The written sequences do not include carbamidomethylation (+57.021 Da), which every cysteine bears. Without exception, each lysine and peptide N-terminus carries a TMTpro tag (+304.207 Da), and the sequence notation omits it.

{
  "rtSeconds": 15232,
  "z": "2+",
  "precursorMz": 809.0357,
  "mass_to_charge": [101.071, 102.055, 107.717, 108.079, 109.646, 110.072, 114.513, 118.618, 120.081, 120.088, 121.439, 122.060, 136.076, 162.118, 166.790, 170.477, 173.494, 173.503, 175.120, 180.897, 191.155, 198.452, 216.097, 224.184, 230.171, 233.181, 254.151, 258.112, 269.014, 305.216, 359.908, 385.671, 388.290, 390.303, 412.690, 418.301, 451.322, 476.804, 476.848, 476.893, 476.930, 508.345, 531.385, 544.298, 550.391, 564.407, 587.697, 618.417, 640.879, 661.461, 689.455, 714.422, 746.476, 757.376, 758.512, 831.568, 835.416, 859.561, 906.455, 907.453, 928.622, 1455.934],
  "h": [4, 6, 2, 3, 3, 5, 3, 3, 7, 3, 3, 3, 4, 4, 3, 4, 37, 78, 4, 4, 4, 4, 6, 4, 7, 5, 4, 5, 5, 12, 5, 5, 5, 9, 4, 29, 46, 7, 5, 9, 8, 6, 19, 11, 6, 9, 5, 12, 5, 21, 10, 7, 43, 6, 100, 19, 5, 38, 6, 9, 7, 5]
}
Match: LISAGLPPLK - 0.99
Error: +2.9 ppm; Share of listed intensity explained: 53%; Backbone bonds with an ion: 9 of 9; From protein: ATP-dependent RNA helicase DHX15 (Dhx15, O35286); Protein's organism: Mus musculus; Measured neutral mass: 1616.057 Da; Termini: one end was not made by the enzyme; Residues the ladder does not order: none
Ions assigned:
ion	m/z
y4	758.512
y1	451.322
b5	746.476
b6	859.561
b1	418.301
y3	661.461
a6	831.568
b2	531.385
b3	618.417
cleaved tag	305.216
b4	689.455
a1	390.303
y2	564.407
y6	928.622
internal SAG	216.097

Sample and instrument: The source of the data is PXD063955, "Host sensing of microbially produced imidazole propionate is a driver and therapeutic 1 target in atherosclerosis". Organism(s): Mus musculus. Digestion protease: trypsin. Mass spectrometer: Orbitrap Fusion. Fragmentation method: HCD.